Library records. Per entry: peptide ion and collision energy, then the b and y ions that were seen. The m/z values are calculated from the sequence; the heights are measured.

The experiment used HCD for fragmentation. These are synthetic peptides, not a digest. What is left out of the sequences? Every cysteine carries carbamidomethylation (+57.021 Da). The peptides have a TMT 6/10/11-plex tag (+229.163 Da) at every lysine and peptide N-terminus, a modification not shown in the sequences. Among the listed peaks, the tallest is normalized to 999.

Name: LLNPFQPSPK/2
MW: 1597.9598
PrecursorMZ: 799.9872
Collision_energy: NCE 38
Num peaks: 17
343.254 569 b1
376.276 70 y1
456.338 460 b2
473.328 799 y2
515.300 20 y7^2+
560.361 100 y3
570.381 759 b3
657.413 999 y4
667.434 60 b4
785.472 70 y5
814.502 150 b5
932.540 40 y6
942.561 280 b6
1029.593 290 y7
1126.646 60 b8
1143.636 70 y8
1256.720 40 y9

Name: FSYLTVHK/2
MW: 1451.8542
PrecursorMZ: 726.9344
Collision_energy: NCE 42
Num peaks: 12
376.276 999 y1
377.239 390 b1
464.271 579 b2
513.335 789 y2
612.403 170 y3
627.334 579 b3
713.451 180 y4
740.418 430 b4
826.535 70 y5
841.466 330 b5
940.534 100 b6
1076.630 80 y7

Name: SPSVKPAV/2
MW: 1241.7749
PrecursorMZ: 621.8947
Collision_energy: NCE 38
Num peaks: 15
189.123 10 y2
286.176 160 y3
317.202 999 b1
414.255 10 b2
463.797 60 y7^2+
479.310 889 b5^2+
501.287 100 b3
527.837 50 b6^2+
563.355 280 b7^2+
600.355 200 b4
643.434 250 y4
742.502 40 y5
829.534 40 y6
926.587 360 y7
957.613 30 b5

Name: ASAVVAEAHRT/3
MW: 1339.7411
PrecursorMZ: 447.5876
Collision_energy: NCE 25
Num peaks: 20
207.116 40 y3^2+
242.635 80 y4^2+
276.167 60 y2
307.156 80 y5^2+
342.675 310 y6^2+
388.239 20 b2
392.209 180 y7^2+
413.226 200 y3
441.743 10 y8^2+
459.276 430 b3
484.263 320 y4
533.298 20 b9^2+
558.345 999 b4
613.305 330 y5
657.413 310 b5
684.342 440 y6
728.450 80 b6
783.411 90 y7
857.493 20 b7
928.530 10 b8

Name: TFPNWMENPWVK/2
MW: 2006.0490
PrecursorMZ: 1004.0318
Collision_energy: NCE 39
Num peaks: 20
331.218 859 b1
376.276 809 y1
475.344 480 y2
478.286 709 b2
575.339 20 b3
661.423 150 y3
689.382 310 b4
758.476 999 y4
872.519 150 y5
875.461 270 b5
1001.562 90 y6
1006.502 150 b6
1132.602 70 y7
1135.544 160 b7
1249.587 260 b8
1318.682 30 y8
1346.640 20 b9
1432.724 10 y9
1529.777 60 y10
1532.719 10 b10

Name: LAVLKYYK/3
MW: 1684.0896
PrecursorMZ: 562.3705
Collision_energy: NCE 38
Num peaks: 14
343.254 649 b1
376.276 839 y1
414.291 480 b2
492.355 270 b5^2+
513.360 559 b3
530.334 310 y4^2+
539.339 440 y2
573.886 130 b6^2+
586.876 280 y5^2+
626.444 190 b4
636.410 380 y6^2+
655.418 220 b7^2+
671.929 999 y7^2+
702.402 509 y3

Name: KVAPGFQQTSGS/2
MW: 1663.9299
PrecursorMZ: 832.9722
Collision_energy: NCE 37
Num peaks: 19
106.050 30 y1
163.071 80 y2
250.103 50 y3
351.151 40 y4
479.210 20 y5
529.842 539 b6^2+
587.428 789 b1
593.871 999 b7^2+
657.900 490 b8^2+
686.497 509 b2
708.424 90 b9^2+
751.940 20 b10^2+
757.534 739 b3
854.586 20 b4
908.411 40 y9
911.608 140 b5
1058.676 190 b6
1186.735 150 b7
1314.793 30 b8

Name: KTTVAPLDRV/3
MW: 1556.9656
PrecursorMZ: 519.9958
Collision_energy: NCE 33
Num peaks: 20
118.086 30 y1
274.187 619 y2
294.218 170 b1^2+
300.179 50 y5^2+
344.742 100 b2^2+
395.265 350 b3^2+
444.800 420 b4^2+
480.318 999 b5^2+
502.298 30 y4
528.845 80 b6^2+
585.387 240 b7^2+
587.428 30 b1
599.351 220 y5
642.900 959 b8^2+
670.388 180 y6
769.457 90 y7
870.504 60 y8
888.592 30 b4
959.629 50 b5
971.552 90 y9

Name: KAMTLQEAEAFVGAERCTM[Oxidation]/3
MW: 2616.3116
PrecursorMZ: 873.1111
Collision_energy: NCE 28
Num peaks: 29
166.053 90 y1
267.101 40 y2
395.257 30 b3^2+
445.780 90 b4^2+
470.205 20 y8^2+
502.322 120 b5^2+
566.352 280 b6^2+
583.233 50 y4
587.428 30 b1
630.873 450 b7^2+
666.391 450 b8^2+
712.275 70 y5
730.913 809 b9^2+
766.431 999 b10^2+
783.312 90 y6
839.966 629 b11^2+
840.334 410 y7
889.500 410 b12^2+
918.010 150 b13^2+
939.402 270 y8
953.529 50 b14^2+
1003.637 40 b5
1018.050 30 b15^2+
1086.471 190 y9
1096.101 40 b16^2+
1157.508 120 y10
1226.640 50 b18^2+
1286.550 100 y11
1357.588 60 y12

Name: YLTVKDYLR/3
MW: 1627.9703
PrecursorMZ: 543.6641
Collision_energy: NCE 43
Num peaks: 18
175.119 739 y1
288.203 60 y2
393.234 300 b1
451.266 729 y3
462.279 20 y5^2+
506.318 200 b2
511.813 50 y6^2+
532.349 140 b5^2+
562.337 70 y7^2+
566.293 70 y4
589.863 999 b6^2+
607.365 220 b3
618.879 120 y8^2+
671.395 140 b7^2+
706.434 100 b4
727.937 70 b8^2+
923.551 20 y5
1123.667 20 y7